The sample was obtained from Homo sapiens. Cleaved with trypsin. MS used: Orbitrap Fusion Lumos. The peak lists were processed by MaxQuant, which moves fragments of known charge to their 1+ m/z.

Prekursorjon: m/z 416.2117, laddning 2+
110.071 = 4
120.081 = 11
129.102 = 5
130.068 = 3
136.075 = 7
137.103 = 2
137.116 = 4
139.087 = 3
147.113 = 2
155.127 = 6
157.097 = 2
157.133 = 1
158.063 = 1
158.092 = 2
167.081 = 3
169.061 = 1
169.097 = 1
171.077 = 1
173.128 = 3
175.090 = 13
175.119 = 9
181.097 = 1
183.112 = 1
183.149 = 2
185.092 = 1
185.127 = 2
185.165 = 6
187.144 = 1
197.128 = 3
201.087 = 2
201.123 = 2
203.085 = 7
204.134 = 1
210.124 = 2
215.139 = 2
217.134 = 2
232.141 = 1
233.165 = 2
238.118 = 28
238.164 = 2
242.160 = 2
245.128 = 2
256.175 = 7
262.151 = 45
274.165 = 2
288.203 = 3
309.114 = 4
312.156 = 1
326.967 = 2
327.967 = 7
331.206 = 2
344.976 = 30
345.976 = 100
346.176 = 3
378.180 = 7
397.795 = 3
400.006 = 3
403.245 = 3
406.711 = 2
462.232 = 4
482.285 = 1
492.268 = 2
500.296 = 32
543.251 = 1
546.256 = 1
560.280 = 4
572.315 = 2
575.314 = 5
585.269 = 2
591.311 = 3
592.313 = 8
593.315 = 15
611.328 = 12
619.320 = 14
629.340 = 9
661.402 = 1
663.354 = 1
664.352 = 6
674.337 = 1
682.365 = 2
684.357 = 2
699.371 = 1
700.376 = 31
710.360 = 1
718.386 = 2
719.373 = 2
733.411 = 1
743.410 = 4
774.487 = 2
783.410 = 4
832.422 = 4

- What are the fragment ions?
  y1 (155.127), y2 (256.175), y3 (403.245), y4 (500.296), y5 (629.340), y6 (700.376), b2 (203.085), y1-18 (137.116), y2-18 (238.164), y4-18 (482.285), y5-18 (611.328), y6-18 (682.365), a2 (175.090), int PFT (346.176), immonium F (120.081)

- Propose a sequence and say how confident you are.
  - MAEPFTK(+8.01), 99%

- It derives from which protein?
  Exportin-5 (XPO5, Q9HAV4), residues 795 to 801.

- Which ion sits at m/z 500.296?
  m/z 500.296 is identified as y4, representing the last 4 residues (PFTK), charge 1+.